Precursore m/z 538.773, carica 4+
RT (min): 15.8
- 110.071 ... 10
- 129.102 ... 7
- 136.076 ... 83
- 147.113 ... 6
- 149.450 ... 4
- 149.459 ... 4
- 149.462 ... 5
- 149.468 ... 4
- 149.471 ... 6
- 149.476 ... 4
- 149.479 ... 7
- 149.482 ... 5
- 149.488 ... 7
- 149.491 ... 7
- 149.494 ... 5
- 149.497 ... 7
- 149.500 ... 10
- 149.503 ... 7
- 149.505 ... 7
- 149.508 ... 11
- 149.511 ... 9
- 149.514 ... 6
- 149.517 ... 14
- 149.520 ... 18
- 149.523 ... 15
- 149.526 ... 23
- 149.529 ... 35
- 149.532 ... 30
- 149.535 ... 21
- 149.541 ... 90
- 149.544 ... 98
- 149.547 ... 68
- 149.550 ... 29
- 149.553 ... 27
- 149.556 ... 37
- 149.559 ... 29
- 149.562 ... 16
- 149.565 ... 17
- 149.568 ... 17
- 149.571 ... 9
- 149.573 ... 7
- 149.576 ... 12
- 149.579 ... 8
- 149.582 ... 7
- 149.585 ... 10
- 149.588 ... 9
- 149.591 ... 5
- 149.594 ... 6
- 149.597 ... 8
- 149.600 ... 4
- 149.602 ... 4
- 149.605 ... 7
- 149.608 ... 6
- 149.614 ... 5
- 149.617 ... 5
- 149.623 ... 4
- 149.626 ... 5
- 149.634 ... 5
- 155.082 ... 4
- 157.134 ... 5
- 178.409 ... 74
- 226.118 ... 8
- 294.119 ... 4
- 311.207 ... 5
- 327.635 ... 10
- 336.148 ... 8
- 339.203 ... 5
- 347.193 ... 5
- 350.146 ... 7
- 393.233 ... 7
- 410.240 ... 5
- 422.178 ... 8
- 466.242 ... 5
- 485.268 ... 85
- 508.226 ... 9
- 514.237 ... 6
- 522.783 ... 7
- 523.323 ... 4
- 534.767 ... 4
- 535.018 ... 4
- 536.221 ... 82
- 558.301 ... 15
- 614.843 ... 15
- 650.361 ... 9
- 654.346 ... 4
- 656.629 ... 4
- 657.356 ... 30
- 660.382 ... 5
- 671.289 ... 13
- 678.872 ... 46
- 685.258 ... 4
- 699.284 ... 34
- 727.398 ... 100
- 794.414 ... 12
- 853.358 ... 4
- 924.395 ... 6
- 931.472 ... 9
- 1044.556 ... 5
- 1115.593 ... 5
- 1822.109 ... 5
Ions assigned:
| m/z | ion |
|---|---|
| 147.11 | y1 |
| 347.19 | y3 |
| 657.36 | y6 |
| 794.41 | y7 |
| 931.47 | y8 |
| 466.24 | y8^2 |
| 1044.56 | y9 |
| 522.78 | y9^2 |
| 1115.59 | y10 |
| 558.30 | y10^2 |
| 614.84 | y11^2 |
| 650.36 | y12^2 |
| 678.87 | y13^2 |
| 727.40 | y14^2 |
| 485.27 | y14^3 |
| 294.12 | b2 |
| 422.18 | b3 |
| 536.22 | b4 |
| 699.28 | b5 |
| 350.15 | b5^2 |
| 853.36 | b7 |
| 924.40 | b8 |
| 129.10 | y1-H2O |
| 508.23 | a4 |
| 671.29 | a5 |
| 226.12 | int PGA |
| 339.20 | int PGAI |
| 410.24 | int PGAIA |
| 523.32 | int PGAIAI |
| 110.07 | imm(H) |
| 136.08 | imm(Y) |
ID: RDQNYPGAIAIHHPNVAEK + a sodium ion in place of a proton (+21.982 Da) (site open) 0.90
From protein: Protease 1 (P15636); Location: 342-360; Protein's organism: Achromobacter lyticus; Neutral mass: 2151.063 Da

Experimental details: Derived from Homo sapiens. The sample: strain: U2OS; material: cells; genotype: DMXL1-mNeonGreen tagged; extract: anti-mNeonGreen immunoprecipitate, DSSO cross-linked peptides. For digestion, trypsin was used. Which instrument and fragmentation? Orbitrap Fusion Lumos and HCD.